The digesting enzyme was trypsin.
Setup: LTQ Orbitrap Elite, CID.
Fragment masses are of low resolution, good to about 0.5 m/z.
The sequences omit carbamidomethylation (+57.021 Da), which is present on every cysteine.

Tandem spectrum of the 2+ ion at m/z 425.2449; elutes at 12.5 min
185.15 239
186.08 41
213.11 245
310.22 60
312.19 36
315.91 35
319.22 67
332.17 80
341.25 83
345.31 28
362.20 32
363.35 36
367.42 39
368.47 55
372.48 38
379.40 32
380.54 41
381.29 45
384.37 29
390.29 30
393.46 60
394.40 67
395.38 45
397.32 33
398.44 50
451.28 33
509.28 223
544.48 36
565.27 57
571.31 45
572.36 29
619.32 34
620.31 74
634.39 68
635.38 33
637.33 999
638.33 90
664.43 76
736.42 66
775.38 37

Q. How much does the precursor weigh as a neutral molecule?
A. The m/z less the proton mass (1.00728), all multiplied by 2, is 848.475 Da.

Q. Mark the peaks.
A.
637.33,y5
213.11,b2
185.15,a2
509.28,y4
638.33,y5 M+1
341.25,b3
620.31,y5-NH3
736.42,y6
619.32,y5-H2O
362.20,y3

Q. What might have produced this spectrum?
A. {"IVQFQSK": 0.98}

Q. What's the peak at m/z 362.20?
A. The peak at m/z 362.20 belongs to y3, i.e. the last 3 residues (QSK), charge 1+.

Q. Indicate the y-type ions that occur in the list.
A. y3, y4, y5 and y6.